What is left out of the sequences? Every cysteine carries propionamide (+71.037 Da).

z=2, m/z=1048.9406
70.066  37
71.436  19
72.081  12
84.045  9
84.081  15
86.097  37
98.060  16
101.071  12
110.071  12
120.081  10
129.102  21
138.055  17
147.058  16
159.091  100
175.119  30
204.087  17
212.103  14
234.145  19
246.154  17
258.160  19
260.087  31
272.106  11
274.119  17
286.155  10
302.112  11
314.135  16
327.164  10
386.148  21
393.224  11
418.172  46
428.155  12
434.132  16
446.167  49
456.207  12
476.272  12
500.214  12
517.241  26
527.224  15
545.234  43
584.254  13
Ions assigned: y1 = 175.12, y2 = 246.15, y3 = 393.22, y10 2+ = 584.25, b3 = 260.09, b4 = 446.17, b5 = 545.23, b4-H2O = 428.16, b5-H2O = 527.22, a4 = 418.17, a5 = 517.24, PN internal = 212.10, WV-CO internal = 258.16, CP internal = 272.11, DW-CO internal = 274.12, WV internal = 286.16, DW internal = 302.11, CPN internal = 386.15, P immonium = 70.07, V immonium = 72.08, F immonium = 120.08, W immonium = 159.09
Proposed sequence: SGDWVCPNPSCGNMNFAR
Confidence: 0.90
Competing matches: -
Formula: C87H129N27O28S3
Calculated monoisotopic mass: 2095.8663 Da
Share of listed intensity explained: 66%
Bonds covered: 7 of 17
Organism: Homo sapiens
Residues the ladder does not order: S1-D3, C6-N8, P9-N15

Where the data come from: Derived from Homo sapiens. Sample conditions: strain: SH-SY5Y; material: cell lysate tryptic digest (pooled, untreated cells); treatment: none (unconverted control digest); dose: none. Proteolysis was carried out with trypsin. Spectrometer: Q Exactive.